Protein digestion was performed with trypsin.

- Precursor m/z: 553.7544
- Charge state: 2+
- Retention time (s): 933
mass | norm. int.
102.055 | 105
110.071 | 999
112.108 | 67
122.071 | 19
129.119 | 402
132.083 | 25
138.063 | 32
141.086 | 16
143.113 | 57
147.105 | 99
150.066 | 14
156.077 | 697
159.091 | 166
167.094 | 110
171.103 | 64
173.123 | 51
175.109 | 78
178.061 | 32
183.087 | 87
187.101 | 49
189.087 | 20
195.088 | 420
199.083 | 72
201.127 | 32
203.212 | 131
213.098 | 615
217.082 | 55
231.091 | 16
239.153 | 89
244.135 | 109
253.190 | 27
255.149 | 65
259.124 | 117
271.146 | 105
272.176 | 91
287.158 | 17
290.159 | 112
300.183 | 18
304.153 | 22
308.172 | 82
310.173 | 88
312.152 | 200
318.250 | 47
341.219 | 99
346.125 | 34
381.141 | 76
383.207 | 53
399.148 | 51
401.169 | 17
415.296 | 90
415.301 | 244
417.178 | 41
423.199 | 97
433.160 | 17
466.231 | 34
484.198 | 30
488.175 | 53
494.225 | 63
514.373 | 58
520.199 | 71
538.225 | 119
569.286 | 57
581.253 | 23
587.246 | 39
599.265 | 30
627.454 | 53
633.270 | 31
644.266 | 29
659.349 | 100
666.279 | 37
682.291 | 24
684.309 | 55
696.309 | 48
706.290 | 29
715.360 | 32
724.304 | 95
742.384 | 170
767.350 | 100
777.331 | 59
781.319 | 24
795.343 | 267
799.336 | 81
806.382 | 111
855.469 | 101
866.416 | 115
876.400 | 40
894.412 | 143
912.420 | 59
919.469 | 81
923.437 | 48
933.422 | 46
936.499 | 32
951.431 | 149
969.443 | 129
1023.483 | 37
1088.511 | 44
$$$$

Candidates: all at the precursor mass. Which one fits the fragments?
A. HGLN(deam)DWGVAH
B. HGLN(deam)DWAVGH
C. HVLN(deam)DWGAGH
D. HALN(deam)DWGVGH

Candidate B: HGLN(deam)DWAVGH. b and y ions with a match: 14 for A, 16 for B, 5 for C and 6 for D.

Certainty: very strong, 99%
Peak labels: {"156.077": "y1", "213.098": "y2", "383.207": "y4", "569.286": "y5", "684.309": "y6", "799.336": "y7", "912.420": "y8", "969.443": "y9", "195.088": "b2", "308.172": "b3", "423.199": "b4", "538.225": "b5", "724.304": "b6", "795.343": "b7", "894.412": "b8", "951.431": "b9", "781.319": "y7-H2O", "290.159": "b3-H2O", "706.290": "b6-H2O", "777.331": "b7-H2O", "876.400": "b8-H2O", "933.422": "b9-H2O", "167.094": "a2", "696.309": "a6", "767.350": "a7", "866.416": "a8", "923.437": "a9", "401.169": "int(GLN(deam)D)", "488.175": "int(N(deam)DWA)", "110.071": "Imm-H", "159.091": "Imm-W"}